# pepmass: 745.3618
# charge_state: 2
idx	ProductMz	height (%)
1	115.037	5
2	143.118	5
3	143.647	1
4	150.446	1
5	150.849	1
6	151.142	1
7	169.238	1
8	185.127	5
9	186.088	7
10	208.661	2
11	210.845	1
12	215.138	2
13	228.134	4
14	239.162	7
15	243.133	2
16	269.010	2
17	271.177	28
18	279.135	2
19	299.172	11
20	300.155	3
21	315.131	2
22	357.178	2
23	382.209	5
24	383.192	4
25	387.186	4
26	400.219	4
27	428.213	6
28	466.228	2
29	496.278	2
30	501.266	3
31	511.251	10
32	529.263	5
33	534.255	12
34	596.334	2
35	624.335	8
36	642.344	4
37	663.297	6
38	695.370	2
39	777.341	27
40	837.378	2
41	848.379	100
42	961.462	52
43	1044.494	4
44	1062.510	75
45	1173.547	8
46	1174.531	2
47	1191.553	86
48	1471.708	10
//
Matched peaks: 185.127 -> y1+, 300.155 -> y2+, 387.186 -> y3+, 534.255 -> y4+, 663.297 -> y5+, 777.341 -> y6+, 848.379 -> y7+, 961.462 -> y8+, 1062.510 -> y9+, 1191.553 -> y10+, 186.088 -> b3+, 299.172 -> b4+, 428.213 -> b5+, 529.263 -> b6+, 642.344 -> b7+, 1044.494 -> y9-H2O+, 1174.531 -> y10-NH3+, 511.251 -> b6-H2O+, 624.335 -> b7-H2O+, 695.370 -> b8-H2O+, 1173.547 -> b12-NH3+, 271.177 -> a4+, 400.219 -> a5+, 501.266 -> a6+, 215.138 -> int TI, 228.134 -> int GGI, 243.133 -> int IE, 315.131 -> int ANE, 357.178 -> int GGIE
Best hit: AGGIETIANEFSDR(+10)
Confidence in the match: near certain
PTMs: a heavy SILAC label on R14; Chemical formula: C56[13C]6H98N14[15N]4O24; Monoisotopic mass: 1488.7084 Da; Explained intensity: 89%; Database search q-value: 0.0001; Observed mass: 1488.709 Da; Stretches of unproven order: A1-G3

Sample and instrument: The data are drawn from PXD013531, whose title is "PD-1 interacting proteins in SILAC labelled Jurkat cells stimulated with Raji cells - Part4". Derived from Homo sapiens. The study identifies proteins that interact with PD-1 in Jurkat T cells expressing Twin-Strep-tagged PD-1 after contact with SILAC heavy-labelled Raji B cells, expressing or lacking PD-L1, that present the superantigen SEE. Cells were analysed before stimulation and after 2 min of stimulation, in three independent replicates. Sample conditions: strain: Jurkat T cells with heavy-labelled Raji B cells; material: PD-1-OST affinity-purified complexes from cell lysate; extract: Strep-Tactin affinity purification. Cleaved with trypsin. Acquisition instrument: Orbitrap Fusion Lumos. The peak lists were processed by MaxQuant, which moves fragments of known charge to their 1+ m/z.